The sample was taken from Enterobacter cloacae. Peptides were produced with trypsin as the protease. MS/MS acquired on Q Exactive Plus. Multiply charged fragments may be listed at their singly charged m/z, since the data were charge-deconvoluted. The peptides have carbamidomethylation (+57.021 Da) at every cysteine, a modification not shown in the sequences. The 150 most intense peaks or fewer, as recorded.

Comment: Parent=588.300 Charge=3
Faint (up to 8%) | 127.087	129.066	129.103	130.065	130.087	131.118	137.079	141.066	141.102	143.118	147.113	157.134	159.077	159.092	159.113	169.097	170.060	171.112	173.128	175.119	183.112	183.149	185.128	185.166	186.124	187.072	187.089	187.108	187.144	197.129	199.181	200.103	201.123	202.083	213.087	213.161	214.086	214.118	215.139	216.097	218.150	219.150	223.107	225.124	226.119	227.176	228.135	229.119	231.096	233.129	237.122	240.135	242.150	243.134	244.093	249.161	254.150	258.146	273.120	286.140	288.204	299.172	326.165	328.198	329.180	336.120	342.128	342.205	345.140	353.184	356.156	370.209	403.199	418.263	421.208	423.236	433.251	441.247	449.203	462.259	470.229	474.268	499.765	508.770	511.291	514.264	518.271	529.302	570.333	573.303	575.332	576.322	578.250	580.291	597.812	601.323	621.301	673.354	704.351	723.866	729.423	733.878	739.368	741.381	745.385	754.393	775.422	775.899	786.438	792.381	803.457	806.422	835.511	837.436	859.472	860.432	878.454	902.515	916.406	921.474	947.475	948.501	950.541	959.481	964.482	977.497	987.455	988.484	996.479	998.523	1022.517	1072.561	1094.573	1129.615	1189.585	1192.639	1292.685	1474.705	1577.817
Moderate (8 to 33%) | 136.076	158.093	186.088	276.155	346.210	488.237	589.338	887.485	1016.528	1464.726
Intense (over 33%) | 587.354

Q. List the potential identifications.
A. NAIGDYIETGKLPDEK
Match confidence: 0.99
Close rivals: n/a

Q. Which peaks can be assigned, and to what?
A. y1-H2O at 129.103; y1-NH3 at 130.087; imm Y at 136.076; imm Y isotope at 137.079; int TG-H2O at 141.066; int IG-CO at 143.118; y1 at 147.113; int AI-CO at 157.134; a2 at 158.093; int TG at 159.077; int IG at 171.112; int AI at 185.128; b2 at 186.088; int GK at 186.124; b2 isotope at 187.089; int PD at 213.087; int IE-CO at 215.139; int IE-H2O at 225.124; int ET at 231.096; int AIG at 242.150; int IE at 243.134; y2-H2O at 258.146; y2 at 276.155; int IGD at 286.140; b3 at 299.172; int GDY at 336.120; int PDE at 342.128; int IGDY at 449.203; y4-H2O at 470.229; y4 at 488.237; y9-H2O++ at 499.765; y9++ at 508.770; y5 at 601.323; y12++ at 704.351; y13-H2O++ at 723.866; y6 at 729.423; y7 at 786.438; y8 at 887.485; y9-H2O at 998.523; y9 at 1016.528; y10 at 1129.615; y11 at 1292.685; y13 at 1464.726; y14 at 1577.817